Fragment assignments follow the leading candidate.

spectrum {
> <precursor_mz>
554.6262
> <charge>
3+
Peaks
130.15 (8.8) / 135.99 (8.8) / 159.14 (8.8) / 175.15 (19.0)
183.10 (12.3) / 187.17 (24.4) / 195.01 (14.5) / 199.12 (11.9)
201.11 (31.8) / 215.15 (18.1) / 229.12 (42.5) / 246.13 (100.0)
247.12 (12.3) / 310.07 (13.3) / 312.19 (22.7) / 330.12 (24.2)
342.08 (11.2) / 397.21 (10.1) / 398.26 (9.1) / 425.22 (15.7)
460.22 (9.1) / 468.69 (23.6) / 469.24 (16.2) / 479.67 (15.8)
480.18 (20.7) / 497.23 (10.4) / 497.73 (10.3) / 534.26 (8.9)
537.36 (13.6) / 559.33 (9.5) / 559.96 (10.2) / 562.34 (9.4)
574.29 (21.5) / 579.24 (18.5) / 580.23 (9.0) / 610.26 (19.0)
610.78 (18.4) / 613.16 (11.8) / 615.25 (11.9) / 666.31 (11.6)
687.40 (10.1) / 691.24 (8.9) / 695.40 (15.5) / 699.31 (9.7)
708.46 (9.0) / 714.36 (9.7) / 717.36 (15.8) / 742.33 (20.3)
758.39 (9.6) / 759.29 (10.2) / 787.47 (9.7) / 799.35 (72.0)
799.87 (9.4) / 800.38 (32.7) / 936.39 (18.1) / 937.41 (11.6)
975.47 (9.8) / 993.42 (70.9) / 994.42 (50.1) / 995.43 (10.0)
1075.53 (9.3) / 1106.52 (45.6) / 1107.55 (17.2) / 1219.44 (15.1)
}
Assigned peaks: 175.15 = y1 +R, 246.13 = y2 +A, 579.24 = y5 +FAD, 742.33 = y6 +Y, 799.35 = y7 +G, 936.39 = y8 +H, 468.69 = y8^2+, 993.42 = y9 +G, 497.23 = y9^2+, 1106.52 = y10 +L, 610.26 = y11^2+ +L, 717.36 = y13^2+ +LT, 229.12 = b2 +ID, 342.08 = b3 +L, 975.47 = y9-H2O, 425.22 = b4-H2O, 201.11 = a2, 708.46 = b7-H2O or y13-H2O^2+, 135.99 = imm Y, 580.23 = y5 isotope, 937.41 = y8 isotope, 994.42 = y9 isotope, 1107.55 = y10 isotope
Call: IDLTLLGHGYFADAR
Est. probability: 0.99
Competing matches: none in contention
Modified residues: none | Formula: C76H116N20O22 | Mass error: -0.3 ppm | Explained intensity: 54% | Bond coverage: 11 of 14 | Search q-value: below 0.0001 | Taxon: Trichodesmium erythraeum

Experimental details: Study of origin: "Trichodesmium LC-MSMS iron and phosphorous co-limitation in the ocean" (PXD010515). Source organism: Trichodesmium erythraeum IMS101. Conditions of this sample: strain: IMS101. The digest was prepared with trypsin. Instrument: Orbitrap Fusion. Fragment masses are of low resolution, good to about 0.5 m/z.